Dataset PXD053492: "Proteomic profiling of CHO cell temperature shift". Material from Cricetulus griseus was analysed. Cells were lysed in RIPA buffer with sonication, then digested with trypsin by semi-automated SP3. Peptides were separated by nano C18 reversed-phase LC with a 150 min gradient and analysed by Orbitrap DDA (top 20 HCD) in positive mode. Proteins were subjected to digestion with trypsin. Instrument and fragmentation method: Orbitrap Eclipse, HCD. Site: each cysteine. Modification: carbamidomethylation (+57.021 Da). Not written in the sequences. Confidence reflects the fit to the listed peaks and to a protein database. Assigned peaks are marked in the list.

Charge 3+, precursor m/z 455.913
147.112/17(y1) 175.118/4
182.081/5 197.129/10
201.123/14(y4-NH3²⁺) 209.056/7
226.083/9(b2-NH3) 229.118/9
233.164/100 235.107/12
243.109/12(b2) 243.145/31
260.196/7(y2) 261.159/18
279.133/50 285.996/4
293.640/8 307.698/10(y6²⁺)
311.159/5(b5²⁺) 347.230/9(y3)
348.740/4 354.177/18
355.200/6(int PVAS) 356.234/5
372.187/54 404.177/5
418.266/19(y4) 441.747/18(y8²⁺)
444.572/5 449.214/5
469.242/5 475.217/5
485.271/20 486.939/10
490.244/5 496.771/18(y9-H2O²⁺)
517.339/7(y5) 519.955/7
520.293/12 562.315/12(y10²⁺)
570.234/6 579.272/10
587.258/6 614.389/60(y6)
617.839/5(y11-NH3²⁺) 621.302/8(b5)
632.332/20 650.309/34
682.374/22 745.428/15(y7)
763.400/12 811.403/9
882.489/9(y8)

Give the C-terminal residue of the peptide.
That is lysine (K).

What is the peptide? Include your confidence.
NQLQHMPVASIK
Reliability: 0.99
Competing matches: none found

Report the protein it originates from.
Replication protein A 32 kDa subunit (Rpa2, A0A8C2LPI9), residues 233 to 244; number of other genes with the same peptide: 1.

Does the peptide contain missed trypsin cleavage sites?
No.

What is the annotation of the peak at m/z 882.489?
Peak m/z 882.489 -> y8: the last 8 residues (HMPVASIK), charge 1+.

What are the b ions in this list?
b2 and b5.